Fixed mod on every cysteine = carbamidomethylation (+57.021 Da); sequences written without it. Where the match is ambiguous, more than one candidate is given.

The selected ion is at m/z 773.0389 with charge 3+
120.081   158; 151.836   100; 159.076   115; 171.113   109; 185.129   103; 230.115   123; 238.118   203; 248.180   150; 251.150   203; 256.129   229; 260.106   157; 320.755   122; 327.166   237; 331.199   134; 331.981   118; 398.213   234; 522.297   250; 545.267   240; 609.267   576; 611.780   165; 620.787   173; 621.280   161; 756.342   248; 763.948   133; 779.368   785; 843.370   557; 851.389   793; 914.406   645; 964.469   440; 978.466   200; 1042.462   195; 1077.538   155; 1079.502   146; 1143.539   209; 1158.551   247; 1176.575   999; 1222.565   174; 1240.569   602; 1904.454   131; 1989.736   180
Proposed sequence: LAMQEFMILPTGAASFSEAM(ox)R (prob. 90%)
Calculated mass: 2316.0952 Da
Intensity explained: 74%
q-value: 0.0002
Stretches of unproven order: L1-A2, M3-M7, P10-T11, G12-A13, S17-R21
Identified fragments:
120.081   158 = imm F; 151.836   100 = ?; 159.076   115 = int TG; 171.113   109 = ?; 185.129   103 = b2; 230.115   123 = int TGA; 238.118   203 = int PTG-H2O; 248.180   150 = ?; 251.150   203 = ?; 256.129   229 = int PTG; 260.106   157 = int MQ; 320.755   122 = ?; 327.166   237 = int PTGA; 331.199   134 = ?; 331.981   118 = ?; 398.213   234 = ?; 522.297   250 = ?; 545.267   240 = y5-CH4SO; 609.267   576 = y5; 611.780   165 = y12-H2O(2+); 620.787   173 = y12(2+); 621.280   161 = ?; 756.342   248 = y6; 763.948   133 = ?; 779.368   785 = y7-CH4SO; 843.370   557 = y7; 851.389   793 = b7; 914.406   645 = y8; 964.469   440 = b8; 978.466   200 = y10-CH4SO; 1042.462   195 = y10; 1077.538   155 = ?; 1079.502   146 = ?; 1143.539   209 = ?; 1158.551   247 = ?; 1176.575   999 = y12-CH4SO; 1222.565   174 = y12-H2O; 1240.569   602 = y12; 1904.454   131 = ?; 1989.736   180 = ?

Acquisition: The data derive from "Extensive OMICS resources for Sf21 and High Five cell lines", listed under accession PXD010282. The study covers Spodoptera frugiperda and Trichoplusia ni. Sample conditions: strain: High Five; material: cells; extract: tryptic peptides, high pH reversed-phase prefractionated; method: MaxQuant Andromeda peak list, HCD FTMS. The protease used was trypsin. Charge deconvolution was applied to those fragments whose charge was readable.